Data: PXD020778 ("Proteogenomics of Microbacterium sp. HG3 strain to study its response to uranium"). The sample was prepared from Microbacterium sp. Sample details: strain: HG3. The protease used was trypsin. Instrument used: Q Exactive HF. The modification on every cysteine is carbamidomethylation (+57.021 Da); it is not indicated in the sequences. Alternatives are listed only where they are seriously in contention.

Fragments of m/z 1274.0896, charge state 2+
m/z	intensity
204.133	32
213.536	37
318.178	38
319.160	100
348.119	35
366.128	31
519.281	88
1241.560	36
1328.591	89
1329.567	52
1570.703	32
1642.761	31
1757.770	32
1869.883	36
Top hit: YDSVGGVLDAEISYDDESITVN[+0.9840]GK
Est. probability: 0.85
Other contenders: anything else - 0.15
PTMs: deamidation on N22 | Monoisotopic mass: 2546.1548 Da | Precursor error: +3.9 ppm | Intensity explained: 72% | Cleavages seen: 8 of 23 | Precursor neutral mass: 2546.165 Da | Residues whose order the peaks leave open: Y1-S3, V4-V7, L8-A10, E11-I12, Y14-I19, T20-V21, G23-K24
Interpreted peaks:
y2: 204.133
y3: 319.160
b3-H2O: 348.119
b3: 366.128
y5: 519.281
y11: 1241.560
y12: 1328.591
y14: 1570.703
y17: 1869.883